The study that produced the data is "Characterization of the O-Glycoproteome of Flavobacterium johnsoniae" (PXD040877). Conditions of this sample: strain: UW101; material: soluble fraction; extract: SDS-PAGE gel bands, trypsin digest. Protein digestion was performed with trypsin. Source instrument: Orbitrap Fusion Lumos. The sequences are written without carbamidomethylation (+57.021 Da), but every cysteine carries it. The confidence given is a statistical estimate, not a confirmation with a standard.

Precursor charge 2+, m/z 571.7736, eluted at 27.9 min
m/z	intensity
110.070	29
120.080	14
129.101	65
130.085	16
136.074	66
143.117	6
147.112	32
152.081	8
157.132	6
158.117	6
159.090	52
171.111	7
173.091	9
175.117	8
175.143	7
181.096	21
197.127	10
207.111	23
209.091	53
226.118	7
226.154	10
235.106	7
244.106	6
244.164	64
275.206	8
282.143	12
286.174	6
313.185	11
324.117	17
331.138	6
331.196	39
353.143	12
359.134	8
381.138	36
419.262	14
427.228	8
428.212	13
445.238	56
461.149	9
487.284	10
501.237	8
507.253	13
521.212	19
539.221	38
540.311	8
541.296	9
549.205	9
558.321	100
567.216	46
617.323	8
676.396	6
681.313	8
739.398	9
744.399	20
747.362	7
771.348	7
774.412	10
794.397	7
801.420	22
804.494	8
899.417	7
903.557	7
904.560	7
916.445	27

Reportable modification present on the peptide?
No reportable modification.

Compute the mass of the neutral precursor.
1141.533 Da, obtained as 2 × (m/z − 1.00728).

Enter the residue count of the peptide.
A total of 10 residues.

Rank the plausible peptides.
EPDGWINSPK
Certainty: high, 99%

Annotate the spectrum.
129.101 y1-H2O+; 130.085 y1-NH3+; 147.112 y1+; 159.090 imm. W; 209.091 b2-H2O+; 226.154 y2-H2O+; 244.106 internal-GW; 244.164 y2+; 313.185 y3-H2O+; 324.117 b3-H2O+; 331.196 y3+; 359.134 internal-DGW; 381.138 b4-H2O+; 427.228 y4-H2O+; 428.212 y4-NH3+; 445.238 y4+; 507.253 y9++; 540.311 y5-H2O+; 541.296 y5-NH3+; 558.321 y5+; 567.216 b5-H2O+; 744.399 y6+; 801.420 y7+; 899.417 y8-NH3+; 916.445 y8+

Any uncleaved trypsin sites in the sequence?
No, none.

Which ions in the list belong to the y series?
y1, y2, y3, y4, y5, y6, y7, y8 and y9.

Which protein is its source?
WG repeat-containing protein (Fjoh_1577, A5FJL8), residues 251 to 260.